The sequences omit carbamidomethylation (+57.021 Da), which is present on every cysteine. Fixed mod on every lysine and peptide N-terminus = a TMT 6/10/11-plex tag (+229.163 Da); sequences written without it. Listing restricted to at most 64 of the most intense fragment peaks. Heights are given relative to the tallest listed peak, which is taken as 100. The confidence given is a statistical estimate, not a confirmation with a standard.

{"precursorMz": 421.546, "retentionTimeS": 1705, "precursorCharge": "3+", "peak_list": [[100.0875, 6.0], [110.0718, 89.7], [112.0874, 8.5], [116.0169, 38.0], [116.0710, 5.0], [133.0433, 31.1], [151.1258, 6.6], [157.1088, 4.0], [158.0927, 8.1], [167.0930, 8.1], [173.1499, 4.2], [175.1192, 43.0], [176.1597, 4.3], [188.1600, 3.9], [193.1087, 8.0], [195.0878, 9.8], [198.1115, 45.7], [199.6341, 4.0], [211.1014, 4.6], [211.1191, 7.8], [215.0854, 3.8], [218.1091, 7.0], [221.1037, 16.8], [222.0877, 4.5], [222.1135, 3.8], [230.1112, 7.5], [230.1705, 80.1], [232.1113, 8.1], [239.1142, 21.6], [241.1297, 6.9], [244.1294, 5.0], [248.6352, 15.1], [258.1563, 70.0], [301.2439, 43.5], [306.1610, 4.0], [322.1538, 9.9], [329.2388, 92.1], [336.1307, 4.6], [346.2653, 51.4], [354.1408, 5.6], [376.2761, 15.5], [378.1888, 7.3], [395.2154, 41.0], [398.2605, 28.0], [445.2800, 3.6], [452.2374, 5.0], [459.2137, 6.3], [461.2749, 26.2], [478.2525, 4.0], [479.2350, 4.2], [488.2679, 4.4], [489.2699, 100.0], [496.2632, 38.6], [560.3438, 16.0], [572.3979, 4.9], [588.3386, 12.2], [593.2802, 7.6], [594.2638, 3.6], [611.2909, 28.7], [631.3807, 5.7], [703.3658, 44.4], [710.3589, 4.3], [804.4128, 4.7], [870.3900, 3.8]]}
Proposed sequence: VCVDTHM[Oxidation]R, 99%
Mods: oxidation on M7; Molecular formula: C48[13C]4H88N15[15N]O16S2; Matched intensity: 75%; Bond coverage: 7 of 7; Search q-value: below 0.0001; Stretches of unproven order: none
Peak identities: y1 = 175.1192, y2 = 322.1538, y3 = 459.2137, y3^2 = 230.1112, b1 = 329.2388, b2 = 489.2699, b3 = 588.3386, b4 = 703.3658, b5 = 804.4128, y1-H2O = 157.1088, y1-NH3 = 158.0927, y2-CH4SO = 258.1563, y3-CH4SO = 395.2154, y3-CH4SO^2 = 198.1115, y4-CH4SO = 496.2632, y5-CH4SO = 611.2909, y6-CH4SO = 710.3589, y7-CH4SO = 870.3900, a1 = 301.2439, a2 = 461.2749, a3 = 560.3438, internal TH-CO = 211.1191, internal TH-H2O = 221.1037, internal TH = 239.1142, internal DTH-H2O = 336.1307, internal DTH = 354.1408, imm. H = 110.0718, imm. R-NH3 = 112.0874, imm. C(cam) = 133.0433, cleaved tag = 230.1705

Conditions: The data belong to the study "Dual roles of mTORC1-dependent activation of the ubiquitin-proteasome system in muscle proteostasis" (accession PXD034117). The sample analysed here came from Mus musculus. Sample conditions: material: skeletal muscle. Protease: trypsin. Instrument used: Q Exactive HF.